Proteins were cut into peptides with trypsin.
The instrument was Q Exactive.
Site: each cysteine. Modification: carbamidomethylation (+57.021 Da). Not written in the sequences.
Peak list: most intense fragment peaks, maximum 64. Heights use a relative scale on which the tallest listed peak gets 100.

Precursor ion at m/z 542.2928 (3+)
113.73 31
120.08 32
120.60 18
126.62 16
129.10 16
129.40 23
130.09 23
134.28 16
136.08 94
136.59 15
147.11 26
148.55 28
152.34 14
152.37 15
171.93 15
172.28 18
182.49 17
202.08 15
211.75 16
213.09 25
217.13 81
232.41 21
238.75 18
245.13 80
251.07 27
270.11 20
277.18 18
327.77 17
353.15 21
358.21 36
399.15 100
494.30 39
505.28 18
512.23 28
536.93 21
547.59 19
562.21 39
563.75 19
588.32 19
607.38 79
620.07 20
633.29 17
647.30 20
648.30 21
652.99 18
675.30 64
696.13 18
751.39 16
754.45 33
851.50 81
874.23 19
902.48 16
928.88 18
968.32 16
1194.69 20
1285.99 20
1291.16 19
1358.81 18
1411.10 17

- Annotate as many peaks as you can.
  147.11: y1, 494.30: y4, 607.38: y5, 754.45: y6, 851.50: y7, 512.23: b5, 675.30: b6, 129.10: y1-H2O, 130.09: y1-NH3, 647.30: a6, 270.11: internal-PDG, 358.21: internal-PFL, 399.15: internal-PDGE, 505.28: internal-PFLF, 562.21: internal-PDGEY, 120.08: imm(F), 136.08: imm(Y)

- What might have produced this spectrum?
  1. LPDGEYVPFLFTVK (99%)

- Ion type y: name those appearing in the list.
  y1, y4, y5, y6 and y7.

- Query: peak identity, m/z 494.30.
  The peak at m/z 494.30 belongs to y4, i.e. the last 4 residues (FTVK), charge 1+.

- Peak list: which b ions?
  b5 and b6.